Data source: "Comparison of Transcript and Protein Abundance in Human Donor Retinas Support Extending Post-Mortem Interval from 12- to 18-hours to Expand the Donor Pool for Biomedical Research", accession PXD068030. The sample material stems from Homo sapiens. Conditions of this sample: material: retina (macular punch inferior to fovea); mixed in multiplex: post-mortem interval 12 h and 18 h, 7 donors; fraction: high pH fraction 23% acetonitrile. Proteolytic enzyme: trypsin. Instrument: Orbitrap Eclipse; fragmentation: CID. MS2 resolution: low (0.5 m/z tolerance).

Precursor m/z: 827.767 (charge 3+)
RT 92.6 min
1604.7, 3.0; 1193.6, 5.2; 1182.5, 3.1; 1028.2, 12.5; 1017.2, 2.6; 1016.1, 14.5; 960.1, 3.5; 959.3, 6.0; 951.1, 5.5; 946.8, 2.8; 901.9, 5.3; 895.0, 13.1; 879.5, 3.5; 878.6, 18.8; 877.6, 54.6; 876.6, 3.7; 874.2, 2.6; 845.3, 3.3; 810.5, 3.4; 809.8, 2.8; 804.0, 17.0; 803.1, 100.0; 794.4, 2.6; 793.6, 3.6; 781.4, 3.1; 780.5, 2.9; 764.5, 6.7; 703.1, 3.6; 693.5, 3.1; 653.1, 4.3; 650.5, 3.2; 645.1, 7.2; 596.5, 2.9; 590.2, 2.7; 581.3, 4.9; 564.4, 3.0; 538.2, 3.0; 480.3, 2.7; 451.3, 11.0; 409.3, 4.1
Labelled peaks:
409.3 y3 +SFR
480.3 y4 +A
581.3 y5 +T
1182.5 y10
1604.7 y14
803.1 y14^2
650.5 b3 +(tmtpro)-VFV
764.5 b5 +GG
877.6 b6 +L
951.1 b15^2
1028.2 b17-H2O^2
878.6 b6 iso1
Proposed sequence: (tmtpro)-VFVGGLPPDIDEDEITASFR
Est. probability: 0.90
Mods: a TMTpro tag on the N-terminus; Chemical formula: C106[13C]7H174N24[15N]2O36; Theoretical neutral mass: 2480.2760 Da; Cleavages seen: 7 of 19; Neutral mass: 2480.279 Da